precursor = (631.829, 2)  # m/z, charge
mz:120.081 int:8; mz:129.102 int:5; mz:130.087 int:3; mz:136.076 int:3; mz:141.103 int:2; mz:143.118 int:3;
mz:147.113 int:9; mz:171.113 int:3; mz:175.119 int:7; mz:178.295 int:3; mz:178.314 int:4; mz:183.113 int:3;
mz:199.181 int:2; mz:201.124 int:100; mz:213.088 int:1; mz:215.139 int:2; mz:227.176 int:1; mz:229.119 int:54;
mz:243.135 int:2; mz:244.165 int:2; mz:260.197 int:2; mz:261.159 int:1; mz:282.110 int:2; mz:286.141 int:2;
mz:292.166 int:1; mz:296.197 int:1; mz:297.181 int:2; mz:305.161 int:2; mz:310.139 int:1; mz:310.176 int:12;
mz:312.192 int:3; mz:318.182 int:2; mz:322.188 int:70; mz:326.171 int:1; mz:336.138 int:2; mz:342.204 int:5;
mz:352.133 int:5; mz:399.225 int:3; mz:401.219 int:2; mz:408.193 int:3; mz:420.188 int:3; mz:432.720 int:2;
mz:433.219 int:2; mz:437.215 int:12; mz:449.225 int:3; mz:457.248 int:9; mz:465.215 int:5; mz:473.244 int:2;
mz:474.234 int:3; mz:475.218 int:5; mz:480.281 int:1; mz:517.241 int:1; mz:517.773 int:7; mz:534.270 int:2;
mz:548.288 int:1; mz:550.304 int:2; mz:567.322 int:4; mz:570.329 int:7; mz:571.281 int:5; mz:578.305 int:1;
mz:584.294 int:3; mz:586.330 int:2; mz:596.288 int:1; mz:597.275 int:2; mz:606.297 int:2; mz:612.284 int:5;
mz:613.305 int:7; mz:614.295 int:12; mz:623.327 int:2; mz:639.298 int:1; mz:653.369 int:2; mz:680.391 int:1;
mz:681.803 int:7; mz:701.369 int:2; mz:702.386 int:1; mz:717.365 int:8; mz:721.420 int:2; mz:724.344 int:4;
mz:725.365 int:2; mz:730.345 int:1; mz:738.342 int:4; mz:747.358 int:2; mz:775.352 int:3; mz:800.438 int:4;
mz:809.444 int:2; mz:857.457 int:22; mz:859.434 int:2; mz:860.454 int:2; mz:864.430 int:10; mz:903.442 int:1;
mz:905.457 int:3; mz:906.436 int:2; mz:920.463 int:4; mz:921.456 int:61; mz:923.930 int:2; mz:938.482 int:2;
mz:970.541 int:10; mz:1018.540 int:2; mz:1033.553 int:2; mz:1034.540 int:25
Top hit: DLLGFM[+15.9949]LFYK (confident)
Mods: oxidation on M6
Monoisotopic mass: 1261.6417 Da
Cleavages seen: 8 of 9
Source protein: Insulin receptor (INSR, P06213)
Location: 526-535
Species: Homo sapiens
Observed mass: 1261.643 Da
Ion assignments: 120.081 -> F immonium; 129.102 -> y1-H2O; 130.087 -> y1-NH3; 136.076 -> Y immonium; 143.118 -> internal-LG-CO; 147.113 -> y1; 171.113 -> internal-LG; 199.181 -> internal-LL-CO; 201.124 -> a2; 227.176 -> internal-LL; 229.119 -> b2; 261.159 -> internal-LF; 292.166 -> y2-H2O; 310.176 -> y2; 318.182 -> internal-LGF; 342.204 -> b3; 352.133 -> internal-GFM[+15.9949]; 399.225 -> b4; 408.193 -> internal-FM[+15.9949]L; 432.720 -> y6++; 457.248 -> y3; 465.215 -> internal-LGFM[+15.9949]; 517.773 -> y8++; 570.329 -> y4; 653.369 -> y5-CH4SO; 717.365 -> y5; 800.438 -> y6-CH4SO; 857.457 -> y7-CH4SO; 864.430 -> y6; 921.456 -> y7; 970.541 -> y8-CH4SO; 1034.540 -> y8

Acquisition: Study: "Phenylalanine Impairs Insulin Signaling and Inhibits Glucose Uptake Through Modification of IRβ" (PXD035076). Sample species: Homo sapiens. Experimental condition: strain: HepG2; material: cells; genotype: ectopic expression of FLAG-tagged insulin receptor; extract: anti-FLAG immunoprecipitation of insulin receptor, on-bead trypsin digest. Protein digestion was performed with trypsin. Mass spectrometer: Orbitrap Fusion Lumos. Fragmentation method: HCD.